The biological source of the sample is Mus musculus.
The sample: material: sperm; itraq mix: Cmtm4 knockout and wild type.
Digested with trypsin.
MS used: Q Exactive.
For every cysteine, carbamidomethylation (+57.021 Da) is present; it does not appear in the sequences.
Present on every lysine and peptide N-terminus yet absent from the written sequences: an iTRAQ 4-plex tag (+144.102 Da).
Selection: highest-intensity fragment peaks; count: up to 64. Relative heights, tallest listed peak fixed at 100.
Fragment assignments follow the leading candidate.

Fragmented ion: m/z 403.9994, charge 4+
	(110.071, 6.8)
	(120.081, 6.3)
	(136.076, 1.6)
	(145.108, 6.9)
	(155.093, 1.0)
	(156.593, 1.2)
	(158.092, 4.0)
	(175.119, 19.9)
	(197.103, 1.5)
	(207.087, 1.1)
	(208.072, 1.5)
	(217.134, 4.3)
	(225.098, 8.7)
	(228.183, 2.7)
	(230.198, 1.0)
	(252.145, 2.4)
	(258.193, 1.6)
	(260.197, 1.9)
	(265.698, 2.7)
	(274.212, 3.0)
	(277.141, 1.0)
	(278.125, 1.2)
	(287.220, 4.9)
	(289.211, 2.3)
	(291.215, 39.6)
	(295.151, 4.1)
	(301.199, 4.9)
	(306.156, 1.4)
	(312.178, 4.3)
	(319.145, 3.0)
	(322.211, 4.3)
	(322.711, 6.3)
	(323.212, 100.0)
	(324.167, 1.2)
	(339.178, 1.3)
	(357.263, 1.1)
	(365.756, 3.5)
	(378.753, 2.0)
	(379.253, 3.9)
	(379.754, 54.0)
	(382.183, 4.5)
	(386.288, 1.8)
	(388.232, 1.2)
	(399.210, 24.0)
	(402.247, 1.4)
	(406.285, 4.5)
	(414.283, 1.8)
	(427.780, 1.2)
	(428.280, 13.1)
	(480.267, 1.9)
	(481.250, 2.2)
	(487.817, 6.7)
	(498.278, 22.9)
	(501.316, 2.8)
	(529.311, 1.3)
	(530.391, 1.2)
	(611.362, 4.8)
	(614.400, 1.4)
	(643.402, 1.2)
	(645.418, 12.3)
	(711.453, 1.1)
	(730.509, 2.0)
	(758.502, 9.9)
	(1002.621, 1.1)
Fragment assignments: 175.119 -> y1 +R, 312.178 -> y2 +H, 156.593 -> y2++, 399.210 -> y3 +S, 498.278 -> y4 +V, 611.362 -> y5 +I, 258.193 -> b1 +L, 530.391 -> b2 +K, 265.698 -> b2++, 645.418 -> b3 +D, 323.212 -> b3++, 758.502 -> b4 +L, 379.754 -> b4++, 428.280 -> b5++ +P, 1002.621 -> b6 +F, 158.092 -> y1-NH3, 295.151 -> y2-NH3, 382.183 -> y3-NH3, 480.267 -> y4-H2O, 481.250 -> y4-NH3, 230.198 -> a1, 730.509 -> a4, 197.103 -> int(SH-CO), 207.087 -> int(SH-H2O), 225.098 -> int(SH), 306.156 -> int(VSH-H2O), 324.167 -> int(VSH), 388.232 -> int(KD), 501.316 -> int(KDL), 110.071 -> H immonium, 120.081 -> F immonium, 145.108 -> cleaved tag
Proposed peptide: LKDLPFIVSHR
Confidence: 0.99
Formula: C70[13C]6H125N19[15N]2O17
Calculated mass: 1611.9704 Da
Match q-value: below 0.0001
Neutral mass: 1611.968 Da
Order not fixed by the main ion series: none